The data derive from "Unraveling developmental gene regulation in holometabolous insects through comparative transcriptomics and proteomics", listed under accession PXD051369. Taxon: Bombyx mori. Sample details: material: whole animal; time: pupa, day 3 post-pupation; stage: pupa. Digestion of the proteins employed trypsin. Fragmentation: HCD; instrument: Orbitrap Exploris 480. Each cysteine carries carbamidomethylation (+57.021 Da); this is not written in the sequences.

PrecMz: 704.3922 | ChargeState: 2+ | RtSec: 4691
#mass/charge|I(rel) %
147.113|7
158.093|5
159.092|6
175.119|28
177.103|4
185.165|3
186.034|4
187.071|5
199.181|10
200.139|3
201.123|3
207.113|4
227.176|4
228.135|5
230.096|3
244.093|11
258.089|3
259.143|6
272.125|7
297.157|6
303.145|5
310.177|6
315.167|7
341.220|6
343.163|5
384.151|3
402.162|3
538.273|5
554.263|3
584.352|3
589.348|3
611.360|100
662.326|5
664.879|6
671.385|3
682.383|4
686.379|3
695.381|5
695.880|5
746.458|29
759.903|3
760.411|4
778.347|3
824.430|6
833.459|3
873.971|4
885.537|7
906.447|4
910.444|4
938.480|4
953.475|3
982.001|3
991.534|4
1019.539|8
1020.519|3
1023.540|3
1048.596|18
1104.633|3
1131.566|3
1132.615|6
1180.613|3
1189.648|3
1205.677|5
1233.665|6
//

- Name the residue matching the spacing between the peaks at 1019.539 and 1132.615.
  It works out to 113.076, which fits leucine or isoleucine (L/I) (residue mass 113.084).

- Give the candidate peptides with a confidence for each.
  ADGVYRPFLLTR
ID confidence: very high

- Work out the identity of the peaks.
  y(10)^2 (611.36), y(6) (746.46), y(1) (175.12), y(8)-NH3 (1048.60), b(3) (244.09), int LL-CO (199.18), b(9) (1019.54), int DGV (272.13), y(7)-NH3 (885.54), a(4) (315.17), b(10) (1132.62), y(2)-NH3 (259.14), b(11) (1233.67), b(2) (187.07), b(6) (662.33), precursor-NH3^2 (695.88), a(11) (1205.68), y(1)-NH3 (158.09), b(4) (343.16), precursor-H2O^2 (695.38), int LL (227.18), b(8) (906.45), a(9) (991.53)

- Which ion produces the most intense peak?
  m/z 611.360 is due to y(10)^2, that is, the last 10 residues (GVYRPFLLTR), charge 2+.

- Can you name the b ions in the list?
  b2, b3, b4, b6, b8, b9, b10 and b11.

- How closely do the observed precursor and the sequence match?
  Calculated m/z 704.3908 implies an error of +2.0 ppm.